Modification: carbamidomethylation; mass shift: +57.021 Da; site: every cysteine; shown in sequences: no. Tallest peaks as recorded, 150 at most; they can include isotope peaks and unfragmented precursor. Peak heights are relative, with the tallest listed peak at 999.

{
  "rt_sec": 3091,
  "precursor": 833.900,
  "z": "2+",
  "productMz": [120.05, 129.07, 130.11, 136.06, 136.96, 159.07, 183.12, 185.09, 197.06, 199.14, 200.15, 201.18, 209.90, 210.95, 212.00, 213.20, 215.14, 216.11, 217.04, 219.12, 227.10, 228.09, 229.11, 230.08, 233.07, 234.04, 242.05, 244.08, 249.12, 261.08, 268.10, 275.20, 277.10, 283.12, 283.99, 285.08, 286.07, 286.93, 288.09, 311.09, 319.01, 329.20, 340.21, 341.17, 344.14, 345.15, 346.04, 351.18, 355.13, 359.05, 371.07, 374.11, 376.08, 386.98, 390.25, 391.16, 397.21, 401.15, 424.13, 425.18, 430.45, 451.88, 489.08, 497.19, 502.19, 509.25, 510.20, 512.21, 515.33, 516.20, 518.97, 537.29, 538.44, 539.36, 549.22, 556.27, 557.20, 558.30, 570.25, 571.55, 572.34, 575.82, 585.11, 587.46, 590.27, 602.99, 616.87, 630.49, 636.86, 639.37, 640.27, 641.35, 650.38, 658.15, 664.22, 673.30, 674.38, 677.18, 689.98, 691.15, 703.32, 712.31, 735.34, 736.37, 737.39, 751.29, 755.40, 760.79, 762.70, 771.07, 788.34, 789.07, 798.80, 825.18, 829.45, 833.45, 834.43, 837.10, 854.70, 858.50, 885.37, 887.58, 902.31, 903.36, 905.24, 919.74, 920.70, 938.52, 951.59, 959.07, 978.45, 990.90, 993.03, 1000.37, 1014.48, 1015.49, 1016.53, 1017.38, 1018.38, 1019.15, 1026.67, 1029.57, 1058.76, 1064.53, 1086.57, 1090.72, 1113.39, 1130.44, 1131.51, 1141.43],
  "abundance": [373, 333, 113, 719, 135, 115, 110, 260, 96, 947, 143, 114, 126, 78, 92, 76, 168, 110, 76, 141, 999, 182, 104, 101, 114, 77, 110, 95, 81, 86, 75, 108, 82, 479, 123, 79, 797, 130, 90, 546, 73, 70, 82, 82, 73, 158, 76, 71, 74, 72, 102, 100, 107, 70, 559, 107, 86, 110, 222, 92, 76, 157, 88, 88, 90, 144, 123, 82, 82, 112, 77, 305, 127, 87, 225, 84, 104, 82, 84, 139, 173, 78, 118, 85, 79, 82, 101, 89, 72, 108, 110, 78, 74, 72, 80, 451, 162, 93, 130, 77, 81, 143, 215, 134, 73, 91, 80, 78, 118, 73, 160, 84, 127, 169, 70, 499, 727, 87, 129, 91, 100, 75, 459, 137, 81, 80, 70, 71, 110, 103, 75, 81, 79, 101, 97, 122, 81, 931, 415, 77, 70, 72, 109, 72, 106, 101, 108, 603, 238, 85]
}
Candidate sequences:
1) IIYFIDNDTGNDTR(+10.01) - 99%
Mods: a heavy SILAC label on R14 | Formula: C66[13C]6H109N15[15N]4O26 | Bond coverage: 12 of 13 | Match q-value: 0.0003 | Protein match: Uncharacterized protein YDR476C (YDR476C, Q03362) | Location: 64-77 | Species: Saccharomyces cerevisiae | Precursor neutral mass: 1665.785 Da | Stretches of unproven order: none
Assigned peaks: [(120.05, "F immonium"), (136.06, "Y immonium"), (185.09, "y1"), (199.14, "a2"), (227.10, "b2"), (268.10, "y2-H2O"), (286.07, "y2"), (390.25, "b3"), (391.16, "b3 isotope"), (401.15, "y3"), (497.19, "y4-H2O"), (509.25, "a4 or y9++"), (515.33, "y4"), (537.29, "b4"), (538.44, "b4 isotope"), (572.34, "y5"), (639.37, "y11++"), (650.38, "b5"), (673.30, "y6"), (674.38, "y6 isotope"), (788.34, "y7"), (885.37, "y8-NH3"), (902.31, "y8"), (903.36, "y8 isotope"), (1000.37, "y9-NH3"), (1017.38, "y9"), (1018.38, "y9 isotope"), (1113.39, "y10-NH3"), (1130.44, "y10"), (1131.51, "y10 isotope")]

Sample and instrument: The sample analysed here came from Saccharomyces cerevisiae. Sample conditions: material: chromatin fraction. Cleaved with trypsin. The fragmentation method was HCD, and the measurements were made on Orbitrap Fusion. The fragment scans are low resolution (about ±0.5 m/z).